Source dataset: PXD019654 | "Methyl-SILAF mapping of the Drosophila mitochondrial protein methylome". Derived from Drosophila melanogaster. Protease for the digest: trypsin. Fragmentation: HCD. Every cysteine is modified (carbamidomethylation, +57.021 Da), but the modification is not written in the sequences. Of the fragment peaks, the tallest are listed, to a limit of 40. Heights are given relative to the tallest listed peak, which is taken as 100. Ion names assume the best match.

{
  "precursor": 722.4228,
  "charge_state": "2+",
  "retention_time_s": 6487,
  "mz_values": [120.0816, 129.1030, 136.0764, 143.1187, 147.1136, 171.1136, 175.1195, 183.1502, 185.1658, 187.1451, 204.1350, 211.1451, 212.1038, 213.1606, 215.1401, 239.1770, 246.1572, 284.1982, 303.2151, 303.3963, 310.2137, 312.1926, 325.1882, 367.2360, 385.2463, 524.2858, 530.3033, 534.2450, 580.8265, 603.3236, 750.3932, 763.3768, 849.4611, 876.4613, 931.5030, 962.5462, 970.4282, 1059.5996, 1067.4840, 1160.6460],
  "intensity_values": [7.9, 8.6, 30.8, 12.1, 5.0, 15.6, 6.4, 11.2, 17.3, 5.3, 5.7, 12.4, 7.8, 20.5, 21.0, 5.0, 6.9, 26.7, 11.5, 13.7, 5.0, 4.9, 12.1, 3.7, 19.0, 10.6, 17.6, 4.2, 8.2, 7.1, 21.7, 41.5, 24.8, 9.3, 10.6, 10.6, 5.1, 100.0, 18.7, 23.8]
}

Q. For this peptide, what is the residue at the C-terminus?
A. Residue: lysine (K).

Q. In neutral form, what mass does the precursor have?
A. M = (m/z − 1.00728) × 2 = 1442.831 Da.

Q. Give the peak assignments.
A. 147.11 (y1), 303.22 (y2), 603.32 (y5), 750.39 (y6), 849.46 (y7), 962.55 (y8), 1059.60 (y9), 530.30 (y9++), 1160.65 (y10), 580.83 (y10++), 171.11 (b2), 284.20 (b3), 385.25 (b4), 129.10 (y1-H2O), 367.24 (b4-H2O), 143.12 (a2), 183.15 (internal-PI-CO), 185.17 (internal-IV-CO), 187.15 (internal-IT-CO), 211.15 (internal-PI), 213.16 (internal-IV), 215.14 (internal-IT), 310.21 (internal-PIV), 312.19 (internal-ITP), 120.08 (immonium F)

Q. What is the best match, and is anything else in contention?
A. GLITPIVFNADRK (confidence 99%)

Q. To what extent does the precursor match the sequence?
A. m/z (calc) = 722.4196; error = +4.5 ppm.